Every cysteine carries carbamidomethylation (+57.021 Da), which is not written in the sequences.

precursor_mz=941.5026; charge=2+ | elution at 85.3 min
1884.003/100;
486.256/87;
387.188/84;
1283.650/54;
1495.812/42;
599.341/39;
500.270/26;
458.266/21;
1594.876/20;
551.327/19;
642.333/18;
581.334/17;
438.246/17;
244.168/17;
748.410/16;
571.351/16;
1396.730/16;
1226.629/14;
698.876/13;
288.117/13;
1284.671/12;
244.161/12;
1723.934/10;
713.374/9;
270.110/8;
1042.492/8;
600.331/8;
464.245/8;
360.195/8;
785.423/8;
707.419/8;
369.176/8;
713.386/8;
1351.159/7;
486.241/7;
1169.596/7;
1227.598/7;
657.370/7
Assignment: ASEVVIGGAN(-17.03)FFGVLGHPK 0.70
Peak labels: y2 244.168, b3-H2O 270.110, b3 288.117, b4-H2O 369.176, b4 387.188, y4 438.246, b5 486.256, y5 551.327, b6-H2O 581.334, b6 599.341, y13++ 642.333, y14++ 698.876, y7 707.419, b8 713.386, y15++ 748.410, y11 1169.596, y12 1226.629, y13 1283.650, y14 1396.730, y15 1495.812, y16 1594.876, y17 1723.934

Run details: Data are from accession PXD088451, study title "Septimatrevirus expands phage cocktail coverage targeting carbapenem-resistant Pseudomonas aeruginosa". Proteins were digested with trypsin. Instrument = timsTOF HT.